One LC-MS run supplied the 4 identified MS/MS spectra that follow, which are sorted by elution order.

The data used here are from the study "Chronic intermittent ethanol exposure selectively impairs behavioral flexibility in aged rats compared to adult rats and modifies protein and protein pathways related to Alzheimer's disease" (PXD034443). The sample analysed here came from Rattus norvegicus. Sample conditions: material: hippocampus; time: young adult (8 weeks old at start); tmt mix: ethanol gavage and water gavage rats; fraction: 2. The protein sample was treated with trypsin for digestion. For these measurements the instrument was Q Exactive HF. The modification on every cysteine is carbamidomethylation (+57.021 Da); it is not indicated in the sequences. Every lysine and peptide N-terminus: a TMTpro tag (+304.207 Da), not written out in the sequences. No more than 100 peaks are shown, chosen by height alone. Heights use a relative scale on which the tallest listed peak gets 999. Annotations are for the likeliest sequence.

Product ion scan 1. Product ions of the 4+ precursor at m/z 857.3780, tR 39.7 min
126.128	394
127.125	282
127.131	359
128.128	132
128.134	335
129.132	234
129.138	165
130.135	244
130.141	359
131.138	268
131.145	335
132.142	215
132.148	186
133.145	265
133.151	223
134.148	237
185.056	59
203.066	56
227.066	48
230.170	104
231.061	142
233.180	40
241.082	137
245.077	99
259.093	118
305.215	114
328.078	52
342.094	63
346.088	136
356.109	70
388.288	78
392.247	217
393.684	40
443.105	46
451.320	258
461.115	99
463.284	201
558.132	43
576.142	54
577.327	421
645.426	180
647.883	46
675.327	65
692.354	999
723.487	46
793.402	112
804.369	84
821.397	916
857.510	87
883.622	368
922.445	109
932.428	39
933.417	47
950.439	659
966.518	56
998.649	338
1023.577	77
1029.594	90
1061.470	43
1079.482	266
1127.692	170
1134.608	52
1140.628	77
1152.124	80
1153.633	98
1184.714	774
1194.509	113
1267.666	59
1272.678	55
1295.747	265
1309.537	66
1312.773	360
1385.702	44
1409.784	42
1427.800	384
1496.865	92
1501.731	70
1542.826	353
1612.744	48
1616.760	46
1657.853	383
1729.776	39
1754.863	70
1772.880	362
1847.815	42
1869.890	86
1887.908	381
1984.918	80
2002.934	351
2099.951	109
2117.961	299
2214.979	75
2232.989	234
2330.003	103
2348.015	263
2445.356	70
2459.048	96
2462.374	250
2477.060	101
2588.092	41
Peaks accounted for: 451.320 y_1 +K; 883.622 y_2 +K; 998.649 y_3 +D; 1127.692 y_4 +E; 1184.714 y_5 +G; 1312.773 y_6 +Q; 1427.800 y_7 +D; 1542.826 y_8 +D; 1657.853 y_9 +D; 1772.880 y_10 +D; 1887.908 y_11 +D; 2002.934 y_12 +D; 2117.961 y_13 +D; 2232.989 y_14 +D; 2348.015 y_15 +D; 2477.060 y_16 +E; 392.247 b_1 +S; 463.284 b_2 +A; 577.327 b_3 +N; 692.354 b_4 +D; 821.397 b_5 +E; 950.439 b_6 +E; 1079.482 b_7 +E; 1194.509 b_8 +D; 1309.537 b_9 +D; 1295.747 y_6-17; 647.883 y_6-18^2+; 1409.784 y_7-18; 1754.863 y_10-18; 1869.890 y_11-18; 1984.918 y_12-18; 2099.951 y_13-18; 2214.979 y_14-18; 2330.003 y_15-18; 2459.048 y_16-18; 2588.092 y_17-18; 675.327 b_4-17; 804.369 b_5-17; 932.428 b_6-18; 933.417 b_6-17; 1061.470 b_7-18; 793.402 a_5; 922.445 a_6; 203.066 int DD-28; 227.066 int DE-18; 231.061 int DD; 241.082 int EE-18; 245.077 int DE; 259.093 int EE; 346.088 int DDD; 461.115 int DDDD; 305.215 tag ion; 126.128 tag reporter; 127.125 tag reporter; 127.131 tag reporter; 128.128 tag reporter; 128.134 tag reporter; 129.132 tag reporter; 129.138 tag reporter; 130.135 tag reporter; 130.141 tag reporter; 131.138 tag reporter; 131.145 tag reporter; 132.142 tag reporter; 132.148 tag reporter; 133.145 tag reporter; 133.151 tag reporter; 134.148 tag reporter
Shortlist:
#1 SANDEEEDDDDDDDDDQGEDKK	0.99
Mods: only the fixed ones | Theoretical neutral mass: 3425.4808 Da | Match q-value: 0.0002 | Residues the ladder does not order: none

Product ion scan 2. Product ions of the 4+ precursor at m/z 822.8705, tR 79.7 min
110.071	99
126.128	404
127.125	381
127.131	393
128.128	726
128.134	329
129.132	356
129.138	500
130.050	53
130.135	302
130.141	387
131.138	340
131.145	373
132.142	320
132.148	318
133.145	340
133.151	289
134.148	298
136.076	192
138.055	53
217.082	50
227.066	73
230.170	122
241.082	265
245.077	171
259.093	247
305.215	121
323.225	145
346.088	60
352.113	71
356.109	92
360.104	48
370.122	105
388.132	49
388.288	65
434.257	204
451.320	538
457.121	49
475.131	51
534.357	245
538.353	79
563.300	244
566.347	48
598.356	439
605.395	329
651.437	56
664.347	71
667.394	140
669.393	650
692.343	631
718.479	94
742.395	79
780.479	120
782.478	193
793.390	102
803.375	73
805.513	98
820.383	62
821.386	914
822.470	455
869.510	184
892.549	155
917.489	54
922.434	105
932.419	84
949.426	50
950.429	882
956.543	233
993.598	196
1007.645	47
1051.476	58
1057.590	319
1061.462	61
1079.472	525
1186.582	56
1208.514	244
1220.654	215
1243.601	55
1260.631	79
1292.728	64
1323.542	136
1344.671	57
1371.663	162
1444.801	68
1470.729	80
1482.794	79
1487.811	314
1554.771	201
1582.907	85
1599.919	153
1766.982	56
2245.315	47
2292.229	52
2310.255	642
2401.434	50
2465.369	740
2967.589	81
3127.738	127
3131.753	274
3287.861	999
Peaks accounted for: 451.320 y_1 +K; 598.356 y_2 +M(ox); 669.393 y_3 +A; 782.478 y_4 +L; 869.510 y_5 +S; 956.543 y_6 +S; 1057.590 y_7 +T; 1220.654 y_8 +Y; 434.257 b_1 +E; 563.300 b_2 +E; 692.343 b_3 +E; 950.429 b_5 +EE; 1079.472 b_6 +E; 1208.514 b_7 +E; 1323.542 b_8 +D; 534.357 y_2-64; 605.395 y_3-64; 718.479 y_4-64; 805.513 y_5-64; 892.549 y_6-64; 993.598 y_7-64; 803.375 b_4-18; 932.419 b_5-18; 1061.462 b_6-18; 664.347 a_3; 922.434 a_5; 1051.476 a_6; 217.082 int ED-28; 227.066 int ED-18; 241.082 int EE-18; 245.077 int ED; 259.093 int EE; 346.088 int DDD; 360.104 int DED; 475.131 int DEDD; 136.076 immonium Y; 305.215 tag ion; 126.128 tag reporter; 127.125 tag reporter; 127.131 tag reporter; 128.128 tag reporter; 128.134 tag reporter; 129.132 tag reporter; 129.138 tag reporter; 130.135 tag reporter; 130.141 tag reporter; 131.138 tag reporter; 131.145 tag reporter; 132.142 tag reporter; 132.148 tag reporter; 133.145 tag reporter; 133.151 tag reporter; 134.148 tag reporter
Shortlist:
#1 EEEEEEEDEDDDASLYTSSLAM(ox)K	0.99
Mods: oxidation on M22 | Theoretical neutral mass: 3287.4532 Da | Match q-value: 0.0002 | From protein: Phosphatase and actin regulator 1 (Phactr1, P62024) | Protein's organism: Rattus norvegicus | Residues the ladder does not order: E9-L15

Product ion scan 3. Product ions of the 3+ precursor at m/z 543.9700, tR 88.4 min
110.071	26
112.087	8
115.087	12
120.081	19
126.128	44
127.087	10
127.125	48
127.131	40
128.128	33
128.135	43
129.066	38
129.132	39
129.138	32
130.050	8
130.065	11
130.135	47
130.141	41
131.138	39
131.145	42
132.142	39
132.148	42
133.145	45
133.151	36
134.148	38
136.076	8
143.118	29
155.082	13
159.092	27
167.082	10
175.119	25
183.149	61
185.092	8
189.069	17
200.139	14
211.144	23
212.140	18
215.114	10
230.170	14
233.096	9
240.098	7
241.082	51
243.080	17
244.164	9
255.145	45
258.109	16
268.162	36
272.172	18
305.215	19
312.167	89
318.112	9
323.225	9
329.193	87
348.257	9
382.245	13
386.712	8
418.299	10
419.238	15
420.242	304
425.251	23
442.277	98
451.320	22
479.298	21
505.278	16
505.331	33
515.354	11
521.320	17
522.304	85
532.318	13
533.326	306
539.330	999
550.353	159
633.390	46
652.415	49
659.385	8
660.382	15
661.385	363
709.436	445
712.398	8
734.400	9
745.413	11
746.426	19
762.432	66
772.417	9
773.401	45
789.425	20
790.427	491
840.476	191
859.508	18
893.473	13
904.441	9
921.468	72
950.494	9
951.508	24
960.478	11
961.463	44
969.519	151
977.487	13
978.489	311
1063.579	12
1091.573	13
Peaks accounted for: 175.119 y_1 +R; 272.172 y_2 +P; 329.193 y_3 +G; 442.277 y_4 +L; 539.330 y_5 +P; 652.415 y_6 +I; 709.436 y_7 +G; 840.476 y_8 +M; 969.519 y_9 +E; 420.242 b_1 +D; 533.326 b_2 +L; 661.385 b_3 +Q; 790.427 b_4 +E; 921.468 b_5 +M; 978.489 b_6 +G; 1091.573 b_7 +I; 255.145 y_2-17; 312.167 y_3-17; 425.251 y_4-17; 522.304 y_5-17; 951.508 y_9-18; 772.417 b_4-18; 773.401 b_4-17; 904.441 b_5-17; 960.478 b_6-18; 961.463 b_6-17; 505.331 a_2; 633.390 a_3; 762.432 a_4; 893.473 a_5; 950.494 a_6; 1063.579 a_7; 127.087 int GP-28; 155.082 int GP; 183.149 int IP-28; 189.069 int MG; 211.144 int IP; 240.098 int QE-18; 258.109 int QE; 318.112 int EMG; 112.087 immonium R-17; 305.215 tag ion; 126.128 tag reporter; 127.125 tag reporter; 127.131 tag reporter; 128.128 tag reporter; 128.135 tag reporter; 129.132 tag reporter; 129.138 tag reporter; 130.135 tag reporter; 130.141 tag reporter; 131.138 tag reporter; 131.145 tag reporter; 132.142 tag reporter; 132.148 tag reporter; 133.145 tag reporter; 133.151 tag reporter; 134.148 tag reporter
Shortlist:
#1 DLQEMGIPLGPR	0.99
Mods: only the fixed ones | Theoretical neutral mass: 1628.8881 Da | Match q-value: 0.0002 | Residues the ladder does not order: none

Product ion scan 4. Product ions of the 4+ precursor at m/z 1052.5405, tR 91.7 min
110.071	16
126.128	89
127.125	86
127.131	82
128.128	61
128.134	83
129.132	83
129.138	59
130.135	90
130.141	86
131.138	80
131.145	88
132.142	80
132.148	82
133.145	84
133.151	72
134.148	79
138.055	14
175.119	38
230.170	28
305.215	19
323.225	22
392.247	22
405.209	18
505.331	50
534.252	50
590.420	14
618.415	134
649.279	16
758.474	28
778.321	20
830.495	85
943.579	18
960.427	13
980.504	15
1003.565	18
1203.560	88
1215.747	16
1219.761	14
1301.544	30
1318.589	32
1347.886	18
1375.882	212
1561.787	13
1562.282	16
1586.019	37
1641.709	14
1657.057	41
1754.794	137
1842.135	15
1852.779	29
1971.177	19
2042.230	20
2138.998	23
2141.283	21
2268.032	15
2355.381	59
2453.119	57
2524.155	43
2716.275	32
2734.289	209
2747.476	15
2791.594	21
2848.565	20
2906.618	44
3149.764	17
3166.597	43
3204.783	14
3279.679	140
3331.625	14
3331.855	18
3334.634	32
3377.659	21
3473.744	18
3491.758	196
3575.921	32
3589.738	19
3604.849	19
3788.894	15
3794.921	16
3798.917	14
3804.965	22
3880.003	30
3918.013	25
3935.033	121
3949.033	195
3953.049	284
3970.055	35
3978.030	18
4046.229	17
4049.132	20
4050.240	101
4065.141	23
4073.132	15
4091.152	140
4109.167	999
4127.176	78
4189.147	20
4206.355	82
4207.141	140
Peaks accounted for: 175.119 y_1 +R; 405.209 y_3 +TE; 534.252 y_4 +E; 649.279 y_5 +D; 778.321 y_6 +E; 1301.544 y_10; 1852.779 y_15; 3377.659 y_27; 3589.738 y_29 +PD; 392.247 b_1 +S; 505.331 b_2 +L; 618.415 b_3 +I; 830.495 b_5 +PD; 943.579 b_6 +I; 1375.882 b_7 +K; 1586.019 b_9 +PL; 1657.057 b_10 +A; 1842.135 b_12 +GQ; 1971.177 b_13 +E; 2042.230 b_14 +A; 2141.283 b_15 +V; 2355.381 b_17 +VD; 2791.594 b_21; 2906.618 b_22 +D; 3149.764 b_24 +SR; 960.427 y_8-98; 1203.560 y_10-98; 1318.589 y_11-98; 1641.709 y_14-98; 1754.794 y_15-98; 2138.998 y_19-98; 2268.032 y_20-98; 2453.119 y_22-98; 2524.155 y_23-98; 2734.289 y_25-98; 3166.597 y_26-98; 3279.679 y_27-98; 3491.758 y_29-98; 3604.849 y_30-98; 3331.855 b_26-98; 3575.921 b_28-98; 3935.033 b_31-98; 590.420 a_3; 1347.886 a_7; 4207.141 prec; 758.474 int PDIK; 110.071 immonium H; 305.215 tag ion; 126.128 tag reporter; 127.125 tag reporter; 127.131 tag reporter; 128.128 tag reporter; 128.134 tag reporter; 129.132 tag reporter; 129.138 tag reporter; 130.135 tag reporter; 130.141 tag reporter; 131.138 tag reporter; 131.145 tag reporter; 132.142 tag reporter; 132.148 tag reporter; 133.145 tag reporter; 133.151 tag reporter; 134.148 tag reporter
Shortlist:
#1 SLIPDIKPLAGQEAVVDLHADDSRIS(ph)EDETER	0.90
#2 SLIPDIKPLAGQEAVVDLHADDS(ph)RISEDETER	0.05
Too few site-determining ions to place the modification firmly.
Mods: phosphorylation on S26 | Theoretical neutral mass: 4206.1343 Da | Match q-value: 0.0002 | From protein: Apoptotic chromatin condensation inducer in the nucleus (Acin1, E9PST5) | Protein's organism: Rattus norvegicus | Residues the ladder does not order: P4-D5, P8-L9, G11-Q12, V16-D17, L18-D21, S23-R24, I25-S26, T30-E31